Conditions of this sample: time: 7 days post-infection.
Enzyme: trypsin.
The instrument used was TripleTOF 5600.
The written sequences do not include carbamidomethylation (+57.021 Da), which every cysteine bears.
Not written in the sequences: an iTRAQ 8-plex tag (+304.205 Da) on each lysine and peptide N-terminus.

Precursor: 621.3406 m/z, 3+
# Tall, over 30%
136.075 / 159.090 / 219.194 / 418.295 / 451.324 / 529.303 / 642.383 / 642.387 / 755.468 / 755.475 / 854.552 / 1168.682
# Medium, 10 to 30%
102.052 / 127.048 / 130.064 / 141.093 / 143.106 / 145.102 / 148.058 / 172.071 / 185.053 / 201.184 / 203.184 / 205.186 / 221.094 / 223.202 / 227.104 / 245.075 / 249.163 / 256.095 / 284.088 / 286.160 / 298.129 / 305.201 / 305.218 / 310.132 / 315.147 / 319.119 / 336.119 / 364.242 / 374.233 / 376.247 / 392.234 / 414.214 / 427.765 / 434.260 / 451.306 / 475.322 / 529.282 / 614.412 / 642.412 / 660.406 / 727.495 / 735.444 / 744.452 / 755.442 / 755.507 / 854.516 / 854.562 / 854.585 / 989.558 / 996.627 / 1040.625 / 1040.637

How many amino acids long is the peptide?
A total of 13 residues.

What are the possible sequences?
SHLIVWQVLYGNE (0.99)

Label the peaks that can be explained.
y1 at 148.058; y3 at 319.119; b2 at 529.303; b3 at 642.387; b4 at 755.475; b5 at 854.552; b6 at 1040.625; b7 at 1168.682; y2-NH3 at 245.075; int(VWQ) at 414.214; Y immonium at 136.075; W immonium at 159.090

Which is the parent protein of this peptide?
Sperm associated antigen 9 (SPAG9, A0ABI7Y9C1), residues 1317 to 1329.

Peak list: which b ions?
b2, b3, b4, b5, b6 and b7.

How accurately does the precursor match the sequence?
That is an error of -2.2 ppm, since the calculated m/z is 621.3420.